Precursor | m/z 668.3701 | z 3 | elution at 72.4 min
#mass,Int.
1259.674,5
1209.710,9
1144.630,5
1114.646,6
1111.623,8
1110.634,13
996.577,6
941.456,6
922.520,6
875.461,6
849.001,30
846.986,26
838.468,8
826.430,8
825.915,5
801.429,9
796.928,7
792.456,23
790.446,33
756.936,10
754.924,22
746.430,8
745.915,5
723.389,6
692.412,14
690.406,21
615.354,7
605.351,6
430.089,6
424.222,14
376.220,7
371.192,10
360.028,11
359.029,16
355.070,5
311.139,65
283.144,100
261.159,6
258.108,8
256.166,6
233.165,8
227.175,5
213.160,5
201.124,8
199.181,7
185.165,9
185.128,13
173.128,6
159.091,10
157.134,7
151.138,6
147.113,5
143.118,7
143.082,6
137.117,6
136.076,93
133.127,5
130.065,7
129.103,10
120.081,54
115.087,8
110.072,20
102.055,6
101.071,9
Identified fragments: 147.113 -> y1 | 376.220 -> y4 | 996.577 -> y10 | 1110.634 -> y11 | 605.351 -> y12++ | 690.406 -> y14++ | 754.924 -> y15++ | 790.446 -> y16++ | 846.986 -> y17++ | 311.139 -> b2 | 424.222 -> b3 | 129.103 -> y1-H2O | 201.124 -> y2-NH3 | 745.915 -> y15-H2O++ | 838.468 -> y17-NH3++ | 875.461 -> b8-H2O | 283.144 -> a2 | 157.134 -> int. LA-CO | 185.128 -> int. LA | 185.165 -> int. IV-CO | 199.181 -> int. LL-CO | 213.160 -> int. IV | 227.175 -> int. LL | 233.165 -> int. FL-CO | 258.108 -> int. AEG | 261.159 -> int. FL | 371.192 -> int. LAEG | 102.055 -> immonium E | 110.072 -> immonium H | 120.081 -> immonium F | 136.076 -> immonium Y
Call: YFLAEGIVNGHTLLVASAK [99%]
PTMs: none
Chemical formula: C93H147N23O26
Theoretical neutral mass: 2002.0888 Da
Precursor mass error: -0.1 ppm
Matched intensity: 68%
Bond coverage: 9 of 18
Protein match: Elongator complex protein 4 (ELP4, Q96EB1)
Location: 101-119
Organism: Homo sapiens
Order taken from the database: Y1-F2, G6-I7, G10-V15, A16-A18

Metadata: Organism of origin: Homo sapiens. Experimental condition: strain: Jurkat; extract: K-GG peptide immunoprecipitation; method: SILAC triple labelling (light/medium/heavy), basic reversed-phase fractionation; fraction: basic reversed-phase fraction 1. For digestion, trypsin was used. Note that fragmentation was by HCD.